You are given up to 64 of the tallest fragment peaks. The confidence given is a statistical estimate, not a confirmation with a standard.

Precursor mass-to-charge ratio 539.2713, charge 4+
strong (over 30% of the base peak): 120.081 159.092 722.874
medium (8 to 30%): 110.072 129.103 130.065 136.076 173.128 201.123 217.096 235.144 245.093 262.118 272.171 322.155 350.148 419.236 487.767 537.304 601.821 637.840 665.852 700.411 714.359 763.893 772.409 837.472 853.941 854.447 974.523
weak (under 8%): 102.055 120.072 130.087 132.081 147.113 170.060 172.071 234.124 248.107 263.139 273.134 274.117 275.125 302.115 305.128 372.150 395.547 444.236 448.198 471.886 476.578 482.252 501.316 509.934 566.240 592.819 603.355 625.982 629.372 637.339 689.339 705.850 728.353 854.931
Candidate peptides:
1) FNWYVNGAEVHHAQTKPR - near certain
Modifications: none | Monoisotopic mass: 2153.0555 Da | Precursor error: +0.3 ppm | Explained intensity: 80% | Bond coverage: 14 of 17 | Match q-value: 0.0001 | Precursor neutral mass: 2153.056 Da | Residues whose order the peaks leave open: F1-N2, T15-K16, P17-R18
Interpreted peaks:
- 272.171: y2 +PR
- 501.316: y4 +TK
- 629.372: y5 +Q
- 700.411: y6 +A
- 837.472: y7 +H
- 419.236: y7++
- 974.523: y8 +H
- 487.767: y8++
- 537.304: y9++ +V
- 601.821: y10++ +E
- 637.339: y11++ +A
- 665.852: y12++ +G
- 444.236: y12+++
- 722.874: y13++ +N
- 482.252: y13+++
- 772.409: y14++ +V
- 853.941: y15++ +Y
- 262.118: b2 +FN
- 448.198: b3 +W
- 592.819: y10-H2O++
- 714.359: y13-NH3++
- 763.893: y14-NH3++
- 245.093: b2-NH3
- 234.124: a2
- 172.071: int NG
- 235.144: int YV-CO
- 263.139: int YV
- 275.125: int HH
- 322.155: int WY-CO
- 350.148: int WY
- 372.150: int NGAE
- 102.055: imm(E)
- 110.072: imm(H)
- 120.081: imm(F)
- 136.076: imm(Y)
- 159.092: imm(W)
- 637.840: y11++ isotope
- 854.447: y15++ isotope

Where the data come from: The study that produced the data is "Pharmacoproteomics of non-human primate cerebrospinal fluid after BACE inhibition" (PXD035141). The sample originates from Macaca mulatta. Sample conditions: material: cerebrospinal fluid. Cleaved with trypsin. Instrument used: Q Exactive. Fragmentation used: HCD.